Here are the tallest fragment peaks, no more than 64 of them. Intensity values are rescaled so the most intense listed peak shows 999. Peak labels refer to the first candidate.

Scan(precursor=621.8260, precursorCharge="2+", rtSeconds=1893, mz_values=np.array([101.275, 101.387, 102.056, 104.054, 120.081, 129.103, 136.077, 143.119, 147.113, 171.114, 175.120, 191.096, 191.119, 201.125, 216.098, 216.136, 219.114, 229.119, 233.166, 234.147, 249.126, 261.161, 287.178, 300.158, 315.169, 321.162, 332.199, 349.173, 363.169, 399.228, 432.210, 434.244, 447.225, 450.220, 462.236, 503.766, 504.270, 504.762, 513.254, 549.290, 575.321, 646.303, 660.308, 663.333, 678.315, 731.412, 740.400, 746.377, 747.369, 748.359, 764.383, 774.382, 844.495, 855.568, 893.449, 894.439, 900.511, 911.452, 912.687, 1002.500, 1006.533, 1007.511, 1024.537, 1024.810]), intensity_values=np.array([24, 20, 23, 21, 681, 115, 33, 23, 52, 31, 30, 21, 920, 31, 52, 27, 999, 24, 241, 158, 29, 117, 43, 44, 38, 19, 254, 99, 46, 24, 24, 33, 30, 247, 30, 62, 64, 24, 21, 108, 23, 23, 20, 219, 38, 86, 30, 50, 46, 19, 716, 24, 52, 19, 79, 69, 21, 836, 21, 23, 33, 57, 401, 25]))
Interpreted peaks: 147.113 = y1 +K, 234.147 = y2 +S, 349.173 = y3 +D, 450.220 = y4 +T, 549.290 = y5 +V, 663.333 = y6 +N, 764.383 = y7 +T, 911.452 = y8 +F, 1024.537 = y9 +L, 219.114 = b2 +AF, 332.199 = b3 +L, 129.103 = y1-H2O, 216.136 = y2-H2O, 432.210 = y4-H2O, 646.303 = y6-NH3, 746.377 = y7-H2O, 893.449 = y8-H2O, 447.225 = y8-H2O++, 1006.533 = y9-H2O, 1007.511 = y9-NH3, 503.766 = y9-H2O++, 191.119 = a2, 201.125 = internal-VT, 216.098 = internal-TN, 233.166 = internal-FL-CO, 249.126 = internal-FT, 261.161 = internal-FL, 315.169 = internal-TNV, 363.169 = internal-FTN, 462.236 = internal-FTNV, 120.081 = imm. F, 504.270 = y9-H2O++ isotope
Suggested sequence: AFLFTNVTDSK, 0.99
Calculated mass: 1241.6292 Da | Precursor error: +6.6 ppm | Explained intensity: 88% | Protein match: 3-octaprenyl-4-hydroxybenzoate carboxy-lyase (C3Y92_05150, A0A4P6HHQ7) | Protein positions: 61-71 | Order taken from the database: A1-F2

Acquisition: Sample conditions: material: cells; genotype: wild type; treatment: electron donor: methanol; dose: 20 mM; medium: sulfate basal medium with cobalt and vitamin B12; time: mid-exponential phase. Proteolysis: trypsin. Measured on Orbitrap Exploris 480 (HCD).